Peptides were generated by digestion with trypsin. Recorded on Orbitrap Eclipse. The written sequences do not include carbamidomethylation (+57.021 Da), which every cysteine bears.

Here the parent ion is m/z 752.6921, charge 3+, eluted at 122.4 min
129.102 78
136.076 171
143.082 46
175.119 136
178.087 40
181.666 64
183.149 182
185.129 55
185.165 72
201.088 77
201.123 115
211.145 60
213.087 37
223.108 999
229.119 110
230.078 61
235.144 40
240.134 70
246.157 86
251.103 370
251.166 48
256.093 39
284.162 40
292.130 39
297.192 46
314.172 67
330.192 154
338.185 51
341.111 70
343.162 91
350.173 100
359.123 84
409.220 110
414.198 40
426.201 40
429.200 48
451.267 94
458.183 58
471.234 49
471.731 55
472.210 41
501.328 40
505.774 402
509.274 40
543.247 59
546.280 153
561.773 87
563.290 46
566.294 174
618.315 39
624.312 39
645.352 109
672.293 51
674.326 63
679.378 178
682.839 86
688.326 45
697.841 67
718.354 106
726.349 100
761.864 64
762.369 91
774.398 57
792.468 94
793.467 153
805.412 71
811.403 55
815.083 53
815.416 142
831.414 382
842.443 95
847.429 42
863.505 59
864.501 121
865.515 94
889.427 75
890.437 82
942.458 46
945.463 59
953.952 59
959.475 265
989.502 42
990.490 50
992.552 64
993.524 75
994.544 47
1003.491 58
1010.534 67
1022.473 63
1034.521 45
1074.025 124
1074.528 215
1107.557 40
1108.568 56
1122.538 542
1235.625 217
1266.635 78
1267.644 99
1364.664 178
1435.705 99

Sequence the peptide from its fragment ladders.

The precursor appears at m/z 752.6921 with charge 3+; its neutral mass is 2255.054 Da.

Starting from water plus a proton (19.018), the y series reads from the C-terminus:
y1 175.119: +156.101 = R
y2 246.157: +71.038 = A
y3 409.220: +163.063 = Y
y4 546.280: +137.060 = H
y5 645.352: +99.072 = V
y6 774.398: +129.046 = E
y7 831.414: +57.016 = G
y8 959.475: +128.061 = Q
y9 1122.538: +163.063 = Y
y10 1235.625: +113.087 = L/I
y11 1364.664: +129.039 = E
y12 1435.705: +71.041 = A
Beyond the last y ion, up to the whole peptide (MH+): 820.36 = a gap, not read here

b series, reading in from the N-terminus, initial value a proton (1.007):
b2 251.103: +250.096 = a gap that fits S + Y (order open)
b3 350.173: +99.070 = V

From b 350.173, y 1435.705 and the neutral mass: 471.19 = a gap, not read here

These steps get as far as (250.096 Da)V(471.19 Da)AELYQGEVHYAR, leaving the gaps open. Any L could be I.

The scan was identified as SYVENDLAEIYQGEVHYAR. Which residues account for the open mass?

SY accounts for the 250.096 gap (calc. 250.095).
ENDL accounts for the 471.19 gap (calc. 471.197).
Whole peptide: calculated 2255.049 Da, measured 2255.054.

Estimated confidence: very strong, 99%
Assignments: a(2) at 223.108; y(9) at 1122.538; y(7) at 831.414; b(2) at 251.103; y(8) at 959.475; y(10) at 1235.625; y(11) at 1364.664; Imm-Y at 136.076; y(4) at 546.280; y(1) at 175.119; int. VE-28 at 201.123; int. VE at 229.119; y(3) at 409.220; y(5) at 645.352; y(12)^2 at 718.354; b(3) at 350.173; y(12) at 1435.705; int. VEN at 343.162; y(9)^2 at 561.773; y(11)^2 at 682.839; y(2) at 246.157; int. END at 359.123; int. AE at 201.088; y(15)^2 at 889.427; int. END-18 at 341.111; int. LAE at 314.172; y(11)-17^2 at 674.326; int. ND at 230.078; y(16)^2 at 953.952; y(17)^2 at 1003.491; y(6) at 774.398; int. LA at 185.129; y(8)-17^2 at 471.731; y(8)-18^2 at 471.234; int. DLAE at 429.200; int. NDLA at 414.198; y(10)^2 at 618.315; int. YQ at 292.130
Probably co-isolated: STLEKDNTVGTDEALLDIYR, 3+, precursor 751.71. Ions: y(2) at 338.185; y(3) at 451.267; y(4) at 566.294; y(5) at 679.378; y(6) at 792.468; y(7) at 863.505; y(8) at 992.552